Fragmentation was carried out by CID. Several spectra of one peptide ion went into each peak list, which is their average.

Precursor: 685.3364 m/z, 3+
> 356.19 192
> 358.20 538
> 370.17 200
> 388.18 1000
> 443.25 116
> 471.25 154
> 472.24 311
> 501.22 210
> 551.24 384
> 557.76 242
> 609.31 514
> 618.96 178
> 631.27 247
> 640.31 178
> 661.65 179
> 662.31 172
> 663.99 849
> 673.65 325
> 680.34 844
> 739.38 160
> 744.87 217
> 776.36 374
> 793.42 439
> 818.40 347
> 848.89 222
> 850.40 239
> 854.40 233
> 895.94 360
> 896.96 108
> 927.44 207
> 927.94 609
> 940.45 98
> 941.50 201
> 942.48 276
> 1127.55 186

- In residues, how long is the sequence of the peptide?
  It contains 19 residues.

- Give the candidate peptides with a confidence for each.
  #1 AQGVFHVDM(+15.99)IM(+15.99)LAHNPGGK - very high

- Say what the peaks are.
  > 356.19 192 [b4]
> 358.20 538 [y4]
> 370.17 200 [?]
> 388.18 1000 [?]
> 443.25 116 [?]
> 471.25 154 [?]
> 472.24 311 [y5]
> 501.22 210 [b9 2+]
> 551.24 384 [?]
> 557.76 242 [b10 2+]
> 609.31 514 [y6]
> 618.96 178 [y17 3+]
> 631.27 247 [b11 2+]
> 640.31 178 [b6]
> 661.65 179 [y18 3+]
> 662.31 172 [?]
> 663.99 849 [precursor-CH4SO 3+]
> 673.65 325 [?]
> 680.34 844 [y7]
> 739.38 160 [b7]
> 744.87 217 [?]
> 776.36 374 [y14 2+]
> 793.42 439 [y8]
> 818.40 347 [?]
> 848.89 222 [b15 2+]
> 850.40 239 [?]
> 854.40 233 [b8]
> 895.94 360 [y17-CH4SO 2+]
> 896.96 108 [?]
> 927.44 207 [?]
> 927.94 609 [y17 2+]
> 940.45 98 [y9]
> 941.50 201 [?]
> 942.48 276 [?]
> 1127.55 186 [?]